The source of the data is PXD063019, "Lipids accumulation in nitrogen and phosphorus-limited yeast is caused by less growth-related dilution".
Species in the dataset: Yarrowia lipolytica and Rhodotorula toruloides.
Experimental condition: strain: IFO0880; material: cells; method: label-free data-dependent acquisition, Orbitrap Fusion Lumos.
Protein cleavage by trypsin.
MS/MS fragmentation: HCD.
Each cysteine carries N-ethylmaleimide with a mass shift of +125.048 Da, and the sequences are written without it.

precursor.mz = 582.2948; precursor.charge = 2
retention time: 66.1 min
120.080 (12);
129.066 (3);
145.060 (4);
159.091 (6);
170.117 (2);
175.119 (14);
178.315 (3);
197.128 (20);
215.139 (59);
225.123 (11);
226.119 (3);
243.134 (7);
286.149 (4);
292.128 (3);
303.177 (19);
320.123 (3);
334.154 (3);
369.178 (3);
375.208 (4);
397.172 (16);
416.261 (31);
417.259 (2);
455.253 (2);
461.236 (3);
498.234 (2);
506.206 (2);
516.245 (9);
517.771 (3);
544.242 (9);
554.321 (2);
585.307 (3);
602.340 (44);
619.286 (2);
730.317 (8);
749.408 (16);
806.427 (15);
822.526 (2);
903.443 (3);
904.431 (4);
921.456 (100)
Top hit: EIDGFWLQR [almost certain]
Modifications: none | Chemical formula: C54H78N14O15 | Monoisotopic mass: 1162.5771 Da | Precursor mass error: -1.8 ppm | Explained intensity: 86% | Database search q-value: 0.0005 | Neutral mass: 1162.575 Da | Order not fixed by the main ion series: none
Annotated peaks:
120.080 (12) (Imm-F);
129.066 (3) (unknown);
145.060 (4) (unknown);
159.091 (6) (Imm-W);
170.117 (2) (unknown);
175.119 (14) (y1);
178.315 (3) (unknown);
197.128 (20) (unknown);
215.139 (59) (a2);
225.123 (11) (b2-H2O);
226.119 (3) (unknown);
243.134 (7) (b2);
286.149 (4) (y2-NH3);
292.128 (3) (unknown);
303.177 (19) (y2);
320.123 (3) (internal DGF);
334.154 (3) (internal FW);
369.178 (3) (unknown);
375.208 (4) (y5++);
397.172 (16) (b4-H2O);
416.261 (31) (y3);
417.259 (2) (unknown);
455.253 (2) (unknown);
461.236 (3) (y7++);
498.234 (2) (unknown);
506.206 (2) (internal DGFW);
516.245 (9) (unknown);
517.771 (3) (y8++);
544.242 (9) (b5-H2O);
554.321 (2) (unknown);
585.307 (3) (unknown);
602.340 (44) (y4);
619.286 (2) (unknown);
730.317 (8) (b6-H2O);
749.408 (16) (y5);
806.427 (15) (y6);
822.526 (2) (unknown);
903.443 (3) (y7-H2O);
904.431 (4) (y7-NH3);
921.456 (100) (y7)